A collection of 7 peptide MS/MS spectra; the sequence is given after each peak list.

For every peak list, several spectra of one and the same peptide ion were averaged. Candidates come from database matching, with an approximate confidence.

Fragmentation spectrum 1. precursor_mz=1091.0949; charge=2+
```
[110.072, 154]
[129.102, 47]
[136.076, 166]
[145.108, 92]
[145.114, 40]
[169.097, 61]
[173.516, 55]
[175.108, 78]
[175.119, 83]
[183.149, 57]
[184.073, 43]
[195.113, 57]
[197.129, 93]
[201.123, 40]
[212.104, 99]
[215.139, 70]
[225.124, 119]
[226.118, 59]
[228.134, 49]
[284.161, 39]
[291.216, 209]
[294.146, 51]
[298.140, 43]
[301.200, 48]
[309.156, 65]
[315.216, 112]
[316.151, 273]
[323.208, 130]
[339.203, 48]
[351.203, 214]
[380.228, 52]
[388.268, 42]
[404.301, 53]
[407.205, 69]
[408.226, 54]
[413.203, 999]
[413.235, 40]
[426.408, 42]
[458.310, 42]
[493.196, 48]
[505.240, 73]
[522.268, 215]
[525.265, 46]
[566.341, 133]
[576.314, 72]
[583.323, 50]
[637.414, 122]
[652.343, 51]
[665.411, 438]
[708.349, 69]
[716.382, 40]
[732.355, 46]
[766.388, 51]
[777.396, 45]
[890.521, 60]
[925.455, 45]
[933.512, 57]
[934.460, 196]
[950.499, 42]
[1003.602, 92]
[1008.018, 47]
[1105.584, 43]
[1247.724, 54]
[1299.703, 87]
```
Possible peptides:
1. (itraq4)-GLPPGVPQLPFPPNVNPPAE (0.90)
Fragment annotation:
```
[110.072, 154] <none>
[129.102, 47] <none>
[136.076, 166] <none>
[145.108, 92] <intact tag>
[145.114, 40] <none>
[169.097, 61] <none>
[173.516, 55] <none>
[175.108, 78] <none>
[175.119, 83] <none>
[183.149, 57] <none>
[184.073, 43] <none>
[195.113, 57] <none>
[197.129, 93] <none>
[201.123, 40] <none>
[212.104, 99] <none>
[215.139, 70] <none>
[225.124, 119] <none>
[226.118, 59] <none>
[228.134, 49] <none>
[284.161, 39] <none>
[291.216, 209] <none>
[294.146, 51] <none>
[298.140, 43] <y3-H2O>
[301.200, 48] <none>
[309.156, 65] <internal-PPN>
[315.216, 112] <b2>
[316.151, 273] <y3>
[323.208, 130] <none>
[339.203, 48] <internal-PQL>
[351.203, 214] <internal-PPGV>
[380.228, 52] <none>
[388.268, 42] <none>
[404.301, 53] <none>
[407.205, 69] <none>
[408.226, 54] <internal-PPNV>
[413.203, 999] <y4>
[413.235, 40] <none>
[426.408, 42] <none>
[458.310, 42] <none>
[493.196, 48] <none>
[505.240, 73] <none>
[522.268, 215] <internal-PPNVN>
[525.265, 46] <none>
[566.341, 133] <b5>
[576.314, 72] <internal-PPGVPQ>
[583.323, 50] <internal-PQLPF>
[637.414, 122] <a6>
[652.343, 51] <internal-PFPPNV>
[665.411, 438] <b6>
[708.349, 69] <none>
[716.382, 40] <none>
[732.355, 46] <none>
[766.388, 51] <none>
[777.396, 45] <none>
[890.521, 60] <b8>
[925.455, 45] <none>
[933.512, 57] <none>
[934.460, 196] <y9>
[950.499, 42] <none>
[1003.602, 92] <b9>
[1008.018, 47] <none>
[1105.584, 43] <none>
[1247.724, 54] <b11>
[1299.703, 87] <none>
```

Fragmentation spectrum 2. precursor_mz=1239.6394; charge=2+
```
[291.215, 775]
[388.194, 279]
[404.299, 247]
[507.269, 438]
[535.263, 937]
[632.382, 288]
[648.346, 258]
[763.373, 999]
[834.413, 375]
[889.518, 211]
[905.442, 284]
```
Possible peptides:
1. (itraq4)-ENFLDAANLINDDSGLNNLK(itraq4) (0.99)
Fragment annotation:
```
[291.215, 775] <y1>
[388.194, 279] <b2>
[404.299, 247] <y2>
[507.269, 438] <a3>
[535.263, 937] <b3>
[632.382, 288] <y4>
[648.346, 258] <b4>
[763.373, 999] <b5>
[834.413, 375] <b6>
[889.518, 211] <y7>
[905.442, 284] <b7>
```

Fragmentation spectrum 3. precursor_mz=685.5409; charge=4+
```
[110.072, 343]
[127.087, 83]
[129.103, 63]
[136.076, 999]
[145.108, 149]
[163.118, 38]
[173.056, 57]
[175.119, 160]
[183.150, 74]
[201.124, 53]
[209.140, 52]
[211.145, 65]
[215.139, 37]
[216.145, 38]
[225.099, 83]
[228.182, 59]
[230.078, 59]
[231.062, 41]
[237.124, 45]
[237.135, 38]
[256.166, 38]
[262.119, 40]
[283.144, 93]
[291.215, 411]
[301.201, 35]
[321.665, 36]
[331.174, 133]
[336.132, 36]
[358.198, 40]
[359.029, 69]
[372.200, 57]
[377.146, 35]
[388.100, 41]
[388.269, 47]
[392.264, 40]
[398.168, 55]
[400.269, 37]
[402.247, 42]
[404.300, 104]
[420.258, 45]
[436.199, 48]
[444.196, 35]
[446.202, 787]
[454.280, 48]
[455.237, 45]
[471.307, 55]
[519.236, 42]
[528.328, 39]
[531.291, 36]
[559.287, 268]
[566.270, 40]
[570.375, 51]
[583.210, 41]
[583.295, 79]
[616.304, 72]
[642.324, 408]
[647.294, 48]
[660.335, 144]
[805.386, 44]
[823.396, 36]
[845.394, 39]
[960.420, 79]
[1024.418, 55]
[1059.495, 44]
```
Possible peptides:
1. (itraq4)-ADDLTYFNDESHVDFDQM(ox)NM(ox)R (0.90)
Species: Plasmodium falciparum
Fragment annotation:
```
[110.072, 343] <imm. H>
[127.087, 83] <none>
[129.103, 63] <none>
[136.076, 999] <imm. Y>
[145.108, 149] <intact tag>
[163.118, 38] <none>
[173.056, 57] <none>
[175.119, 160] <y1>
[183.150, 74] <none>
[201.124, 53] <none>
[209.140, 52] <internal-HV-CO>
[211.145, 65] <none>
[215.139, 37] <internal-LT>
[216.145, 38] <b1>
[225.099, 83] <internal-SH>
[228.182, 59] <none>
[230.078, 59] <internal-ND>
[231.062, 41] <internal-DD>
[237.124, 45] <none>
[237.135, 38] <internal-HV>
[256.166, 38] <none>
[262.119, 40] <internal-FN>
[283.144, 93] <none>
[291.215, 411] <none>
[301.201, 35] <none>
[321.665, 36] <none>
[331.174, 133] <b2>
[336.132, 36] <none>
[358.198, 40] <none>
[359.029, 69] <none>
[372.200, 57] <y3-CH4SO>
[377.146, 35] <internal-FND>
[388.100, 41] <none>
[388.269, 47] <none>
[392.264, 40] <none>
[398.168, 55] <none>
[400.269, 37] <none>
[402.247, 42] <none>
[404.300, 104] <none>
[420.258, 45] <none>
[436.199, 48] <y3>
[444.196, 35] <none>
[446.202, 787] <b3>
[454.280, 48] <none>
[455.237, 45] <none>
[471.307, 55] <none>
[519.236, 42] <y4-CH4SO>
[528.328, 39] <none>
[531.291, 36] <a4>
[559.287, 268] <b4>
[566.270, 40] <none>
[570.375, 51] <none>
[583.210, 41] <none>
[583.295, 79] <none>
[616.304, 72] <none>
[642.324, 408] <b5-H2O>
[647.294, 48] <y5-CH4SO>
[660.335, 144] <b5>
[805.386, 44] <b6-H2O>
[823.396, 36] <b6>
[845.394, 39] <none>
[960.420, 79] <none>
[1024.418, 55] <y8-CH4SO>
[1059.495, 44] <none>
```

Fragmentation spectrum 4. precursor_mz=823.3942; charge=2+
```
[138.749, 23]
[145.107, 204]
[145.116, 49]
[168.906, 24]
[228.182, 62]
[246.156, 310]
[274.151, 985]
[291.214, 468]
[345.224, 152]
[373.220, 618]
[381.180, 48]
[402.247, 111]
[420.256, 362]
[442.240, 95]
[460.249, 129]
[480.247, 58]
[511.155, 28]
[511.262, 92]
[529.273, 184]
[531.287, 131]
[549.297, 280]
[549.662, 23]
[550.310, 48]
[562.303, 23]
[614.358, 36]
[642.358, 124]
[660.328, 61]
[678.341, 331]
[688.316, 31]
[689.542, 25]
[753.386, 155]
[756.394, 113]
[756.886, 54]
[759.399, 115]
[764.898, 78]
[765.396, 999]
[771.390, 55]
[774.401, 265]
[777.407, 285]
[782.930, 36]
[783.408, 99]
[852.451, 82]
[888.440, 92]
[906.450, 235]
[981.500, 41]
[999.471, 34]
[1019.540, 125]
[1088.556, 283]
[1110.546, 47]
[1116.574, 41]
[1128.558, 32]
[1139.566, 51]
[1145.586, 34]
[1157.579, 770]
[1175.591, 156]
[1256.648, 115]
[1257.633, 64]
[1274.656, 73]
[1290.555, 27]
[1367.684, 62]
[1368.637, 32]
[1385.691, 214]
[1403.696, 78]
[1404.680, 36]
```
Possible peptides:
1. (itraq4)-EVSS(ph)LEVEEEK(itraq4) (0.99)
Fragment annotation:
```
[138.749, 23] <none>
[145.107, 204] <intact tag>
[145.116, 49] <none>
[168.906, 24] <none>
[228.182, 62] <none>
[246.156, 310] <a1>
[274.151, 985] <b1>
[291.214, 468] <y1>
[345.224, 152] <a2>
[373.220, 618] <b2>
[381.180, 48] <none>
[402.247, 111] <y2-H2O>
[420.256, 362] <y2>
[442.240, 95] <b3-H2O>
[460.249, 129] <b3>
[480.247, 58] <none>
[511.155, 28] <none>
[511.262, 92] <none>
[529.273, 184] <b4-H3PO4>
[531.287, 131] <y3-H2O>
[549.297, 280] <y3>
[549.662, 23] <none>
[550.310, 48] <none>
[562.303, 23] <none>
[614.358, 36] <none>
[642.358, 124] <b5-H3PO4>
[660.328, 61] <y4-H2O>
[678.341, 331] <y4>
[688.316, 31] <none>
[689.542, 25] <none>
[753.386, 155] <none>
[756.394, 113] <none>
[756.886, 54] <none>
[759.399, 115] <y5-H2O>
[764.898, 78] <none>
[765.396, 999] <none>
[771.390, 55] <none>
[774.401, 265] <prec-H3PO4 2+>
[777.407, 285] <y5>
[782.930, 36] <none>
[783.408, 99] <none>
[852.451, 82] <none>
[888.440, 92] <y6-H2O>
[906.450, 235] <y6>
[981.500, 41] <none>
[999.471, 34] <none>
[1019.540, 125] <y7>
[1088.556, 283] <y8-H3PO4>
[1110.546, 47] <none>
[1116.574, 41] <none>
[1128.558, 32] <b9-H3PO4>
[1139.566, 51] <none>
[1145.586, 34] <none>
[1157.579, 770] <none>
[1175.591, 156] <y9-H3PO4>
[1256.648, 115] <none>
[1257.633, 64] <none>
[1274.656, 73] <y10-H3PO4>
[1290.555, 27] <none>
[1367.684, 62] <none>
[1368.637, 32] <none>
[1385.691, 214] <none>
[1403.696, 78] <none>
[1404.680, 36] <none>
```

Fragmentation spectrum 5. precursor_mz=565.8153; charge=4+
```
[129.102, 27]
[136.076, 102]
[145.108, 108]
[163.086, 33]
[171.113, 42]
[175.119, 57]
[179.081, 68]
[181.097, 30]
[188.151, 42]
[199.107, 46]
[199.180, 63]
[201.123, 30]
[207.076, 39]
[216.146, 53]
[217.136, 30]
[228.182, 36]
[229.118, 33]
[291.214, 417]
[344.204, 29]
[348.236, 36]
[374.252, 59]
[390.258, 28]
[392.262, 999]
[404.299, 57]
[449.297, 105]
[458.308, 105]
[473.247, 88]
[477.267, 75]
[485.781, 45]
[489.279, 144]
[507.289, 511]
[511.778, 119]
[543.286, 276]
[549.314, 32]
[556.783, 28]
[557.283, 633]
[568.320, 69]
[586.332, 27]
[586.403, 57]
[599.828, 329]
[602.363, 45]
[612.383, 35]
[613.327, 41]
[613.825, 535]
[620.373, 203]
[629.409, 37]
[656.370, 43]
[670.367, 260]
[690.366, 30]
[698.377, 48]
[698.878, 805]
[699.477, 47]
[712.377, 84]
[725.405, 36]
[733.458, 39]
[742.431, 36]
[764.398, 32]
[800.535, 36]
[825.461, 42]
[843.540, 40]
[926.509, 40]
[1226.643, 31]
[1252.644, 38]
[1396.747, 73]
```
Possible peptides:
1. (itraq4)-AQELRPNC(cam)LLGMLLDTK(itraq4) (0.99)
Fragment annotation:
```
[129.102, 27] <none>
[136.076, 102] <none>
[145.108, 108] <intact tag>
[163.086, 33] <none>
[171.113, 42] <internal-LG>
[175.119, 57] <none>
[179.081, 68] <none>
[181.097, 30] <none>
[188.151, 42] <a1>
[199.107, 46] <none>
[199.180, 63] <none>
[201.123, 30] <internal-LD-CO>
[207.076, 39] <none>
[216.146, 53] <b1>
[217.136, 30] <none>
[228.182, 36] <none>
[229.118, 33] <internal-LD>
[291.214, 417] <y1>
[344.204, 29] <b2>
[348.236, 36] <none>
[374.252, 59] <y2-H2O>
[390.258, 28] <none>
[392.262, 999] <y2>
[404.299, 57] <none>
[449.297, 105] <none>
[458.308, 105] <none>
[473.247, 88] <b3>
[477.267, 75] <b7 2+>
[485.781, 45] <none>
[489.279, 144] <y3-H2O>
[507.289, 511] <y3>
[511.778, 119] <none>
[543.286, 276] <none>
[549.314, 32] <none>
[556.783, 28] <none>
[557.283, 633] <b8 2+>
[568.320, 69] <b4-H2O>
[586.332, 27] <b4>
[586.403, 57] <none>
[599.828, 329] <none>
[602.363, 45] <y4-H2O>
[612.383, 35] <none>
[613.327, 41] <none>
[613.825, 535] <b9 2+>
[620.373, 203] <y4>
[629.409, 37] <none>
[656.370, 43] <none>
[670.367, 260] <b10 2+>
[690.366, 30] <b11-NH3 2+>
[698.377, 48] <none>
[698.878, 805] <b11 2+>
[699.477, 47] <none>
[712.377, 84] <none>
[725.405, 36] <b5-NH3>
[733.458, 39] <y5>
[742.431, 36] <b5>
[764.398, 32] <b12 2+>
[800.535, 36] <none>
[825.461, 42] <none>
[843.540, 40] <none>
[926.509, 40] <none>
[1226.643, 31] <b9>
[1252.644, 38] <none>
[1396.747, 73] <b11>
```

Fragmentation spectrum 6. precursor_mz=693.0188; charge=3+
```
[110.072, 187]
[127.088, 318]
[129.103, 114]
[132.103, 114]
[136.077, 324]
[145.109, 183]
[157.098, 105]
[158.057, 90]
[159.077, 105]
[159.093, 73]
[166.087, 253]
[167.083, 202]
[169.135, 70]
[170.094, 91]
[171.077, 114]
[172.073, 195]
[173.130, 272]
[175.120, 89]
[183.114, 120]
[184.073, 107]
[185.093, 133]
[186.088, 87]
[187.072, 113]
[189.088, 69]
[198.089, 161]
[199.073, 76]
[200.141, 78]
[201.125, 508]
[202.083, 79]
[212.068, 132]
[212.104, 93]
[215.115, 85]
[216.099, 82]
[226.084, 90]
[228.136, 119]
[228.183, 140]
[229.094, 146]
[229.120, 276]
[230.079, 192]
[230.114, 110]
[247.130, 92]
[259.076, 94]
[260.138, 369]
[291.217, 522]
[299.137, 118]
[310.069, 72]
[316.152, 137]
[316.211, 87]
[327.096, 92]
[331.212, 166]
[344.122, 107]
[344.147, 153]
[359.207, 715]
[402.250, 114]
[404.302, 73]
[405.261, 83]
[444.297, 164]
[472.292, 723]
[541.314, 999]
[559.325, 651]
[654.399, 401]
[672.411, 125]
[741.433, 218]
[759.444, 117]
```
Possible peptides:
1. (itraq4)-DVISISTQSIDIDANNDL (0.90)
Fragment annotation:
```
[110.072, 187] <none>
[127.088, 318] <none>
[129.103, 114] <none>
[132.103, 114] <y1>
[136.077, 324] <none>
[145.109, 183] <intact tag>
[157.098, 105] <none>
[158.057, 90] <none>
[159.077, 105] <internal-DA-CO>
[159.093, 73] <none>
[166.087, 253] <none>
[167.083, 202] <none>
[169.135, 70] <none>
[170.094, 91] <none>
[171.077, 114] <internal-ST-H2O>
[172.073, 195] <none>
[173.130, 272] <internal-IS-CO>
[175.120, 89] <none>
[183.114, 120] <internal-IS-H2O>
[184.073, 107] <none>
[185.093, 133] <none>
[186.088, 87] <internal-AN>
[187.072, 113] <internal-DA>
[189.088, 69] <internal-ST>
[198.089, 161] <internal-QS-H2O>
[199.073, 76] <none>
[200.141, 78] <none>
[201.125, 508] <internal-IS>
[202.083, 79] <internal-ND-CO>
[212.068, 132] <none>
[212.104, 93] <internal-TQ-H2O>
[215.115, 85] <none>
[216.099, 82] <internal-QS>
[226.084, 90] <none>
[228.136, 119] <none>
[228.183, 140] <none>
[229.094, 146] <internal-NN>
[229.120, 276] <y2-H2O>
[230.079, 192] <internal-ND>
[230.114, 110] <internal-TQ>
[247.130, 92] <y2>
[259.076, 94] <none>
[260.138, 369] <b1>
[291.217, 522] <none>
[299.137, 118] <none>
[310.069, 72] <none>
[316.152, 137] <internal-SID>
[316.211, 87] <none>
[327.096, 92] <none>
[331.212, 166] <a2>
[344.122, 107] <internal-NND>
[344.147, 153] <y3-NH3>
[359.207, 715] <b2>
[402.250, 114] <none>
[404.302, 73] <none>
[405.261, 83] <none>
[444.297, 164] <a3>
[472.292, 723] <b3>
[541.314, 999] <b4-H2O>
[559.325, 651] <b4>
[654.399, 401] <b5-H2O>
[672.411, 125] <b5>
[741.433, 218] <b6-H2O>
[759.444, 117] <b6>
```

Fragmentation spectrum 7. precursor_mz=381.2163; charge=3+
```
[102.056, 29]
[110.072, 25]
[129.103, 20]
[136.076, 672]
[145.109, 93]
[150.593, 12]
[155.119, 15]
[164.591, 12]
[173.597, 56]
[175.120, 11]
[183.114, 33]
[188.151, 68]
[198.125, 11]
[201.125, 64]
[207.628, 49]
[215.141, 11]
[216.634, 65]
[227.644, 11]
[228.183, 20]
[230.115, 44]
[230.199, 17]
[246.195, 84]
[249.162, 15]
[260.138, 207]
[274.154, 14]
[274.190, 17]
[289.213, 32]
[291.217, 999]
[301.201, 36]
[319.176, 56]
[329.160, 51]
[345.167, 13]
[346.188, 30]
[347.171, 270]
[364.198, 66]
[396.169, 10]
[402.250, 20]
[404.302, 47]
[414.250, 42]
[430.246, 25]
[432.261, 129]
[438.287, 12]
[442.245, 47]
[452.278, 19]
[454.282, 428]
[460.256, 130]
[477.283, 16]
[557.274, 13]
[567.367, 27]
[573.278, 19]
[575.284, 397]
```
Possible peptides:
1. (itraq4)-DSIDLYK(itraq4) (0.99)
Species: Plasmodium falciparum
Fragment annotation:
```
[102.056, 29] <none>
[110.072, 25] <none>
[129.103, 20] <none>
[136.076, 672] <imm. Y>
[145.109, 93] <intact tag>
[150.593, 12] <none>
[155.119, 15] <none>
[164.591, 12] <none>
[173.597, 56] <none>
[175.120, 11] <none>
[183.114, 33] <internal-SI-H2O>
[188.151, 68] <none>
[198.125, 11] <none>
[201.125, 64] <internal-SI>
[207.628, 49] <none>
[215.141, 11] <none>
[216.634, 65] <none>
[227.644, 11] <y2 2+>
[228.183, 20] <none>
[230.115, 44] <none>
[230.199, 17] <none>
[246.195, 84] <none>
[249.162, 15] <none>
[260.138, 207] <b1>
[274.154, 14] <none>
[274.190, 17] <y1-NH3>
[289.213, 32] <none>
[291.217, 999] <y1>
[301.201, 36] <none>
[319.176, 56] <a2>
[329.160, 51] <b2-H2O>
[345.167, 13] <none>
[346.188, 30] <none>
[347.171, 270] <b2>
[364.198, 66] <none>
[396.169, 10] <none>
[402.250, 20] <none>
[404.302, 47] <none>
[414.250, 42] <none>
[430.246, 25] <none>
[432.261, 129] <a3>
[438.287, 12] <none>
[442.245, 47] <b3-H2O>
[452.278, 19] <none>
[454.282, 428] <y2>
[460.256, 130] <b3>
[477.283, 16] <none>
[557.274, 13] <b4-H2O>
[567.367, 27] <y3>
[573.278, 19] <none>
[575.284, 397] <b4>
```

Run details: The sample is from Plasmodium falciparum. Dissociation method: HCD.